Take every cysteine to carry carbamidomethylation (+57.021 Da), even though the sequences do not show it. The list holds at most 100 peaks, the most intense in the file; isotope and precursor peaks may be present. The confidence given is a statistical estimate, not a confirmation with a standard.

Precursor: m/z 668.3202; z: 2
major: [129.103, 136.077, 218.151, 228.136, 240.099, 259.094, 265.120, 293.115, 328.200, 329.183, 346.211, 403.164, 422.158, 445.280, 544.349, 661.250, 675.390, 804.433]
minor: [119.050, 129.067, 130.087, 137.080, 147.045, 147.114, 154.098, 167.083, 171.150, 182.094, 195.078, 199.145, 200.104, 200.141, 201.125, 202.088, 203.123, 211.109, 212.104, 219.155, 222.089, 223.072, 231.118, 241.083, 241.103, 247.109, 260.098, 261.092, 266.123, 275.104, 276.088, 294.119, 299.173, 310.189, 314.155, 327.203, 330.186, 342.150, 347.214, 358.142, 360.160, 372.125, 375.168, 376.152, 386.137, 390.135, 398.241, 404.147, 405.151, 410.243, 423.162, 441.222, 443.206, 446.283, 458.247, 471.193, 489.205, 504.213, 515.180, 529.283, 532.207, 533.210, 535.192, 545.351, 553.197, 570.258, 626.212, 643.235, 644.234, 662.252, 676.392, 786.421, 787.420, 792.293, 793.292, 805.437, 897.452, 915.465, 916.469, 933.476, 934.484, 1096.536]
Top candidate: [Gln->pyro-Glu]-QQYEEMVVQAK [0.99]
Chemical formula: C58H90N14O20S; Theoretical neutral mass: 1334.6177 Da; Error: +6.1 ppm; Cleavages seen: 9 of 10; Source protein: TBC1 domain family member 14 (TBC1D14, Q9P2M4); Protein positions: 336-346; Protein's organism: Homo sapiens; Measured neutral mass: 1334.626 Da; Order not fixed by the main ion series: Q1-Q2
Assigned peaks: 129.103 y1-H2O | 130.087 y1-NH3 | 136.077 immonium Y | 137.080 immonium Y isotope | 147.114 y1 | 171.150 int(VV-CO) | 199.145 int(VV) | 200.104 int(QA) | 200.141 y2-H2O | 201.125 y2-NH3 | 203.123 int(MV-CO) | 212.104 a2 | 218.151 y2 | 219.155 y2 isotope | 222.089 b2-H2O | 223.072 b2-NH3 | 228.136 int(VQ) | 231.118 int(MV) | 240.099 b2 | 241.083 int(EE-H2O) | 241.103 b2 isotope | 259.094 int(EE) | 260.098 int(EE) isotope | 261.092 int(EM) | 265.120 int(YE-CO) | 266.123 int(YE-CO) isotope | 275.104 int(YE-H2O) | 293.115 int(YE) | 294.119 int(YE) isotope | 299.173 int(VQA) | 327.203 int(VVQ) | 328.200 y3-H2O | 329.183 y3-NH3 | 330.186 int(MVV) | 342.150 int(EMV-H2O) | 346.211 y3 | 347.214 y3 isotope | 360.160 int(EMV) | 372.125 int(EEM-H2O) | 375.168 a3 | 386.137 b3-NH3 | 390.135 int(EEM) | 398.241 int(VVQA) | 403.164 b3 | 404.147 int(YEE-H2O) | 405.151 int(YEE-H2O) isotope | 422.158 int(YEE) | 423.162 int(YEE) isotope | 445.280 y4 | 446.283 y4 isotope | 458.247 int(MVVQ) | 489.205 int(EEMV) | 504.213 a4 | 515.180 b4-NH3 | 532.207 b4 | 533.210 b4 isotope | 544.349 y5 | 545.351 y5 isotope | 553.197 int(YEEM) | 643.235 b5-H2O | 644.234 b5-H2O isotope | 661.250 b5 | 662.252 b5 isotope | 675.390 y6 | 676.392 y6 isotope | 786.421 y7-H2O | 787.420 y7-H2O isotope | 792.293 b6 | 793.292 b6 isotope | 804.433 y7 | 805.437 y7 isotope | 915.465 y8-H2O | 916.469 y8-H2O isotope | 933.476 y8 | 934.484 y8 isotope | 1096.536 y9

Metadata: Species sampled: Homo sapiens. The peptides result from digestion with trypsin. For these spectra the fragmentation method was HCD.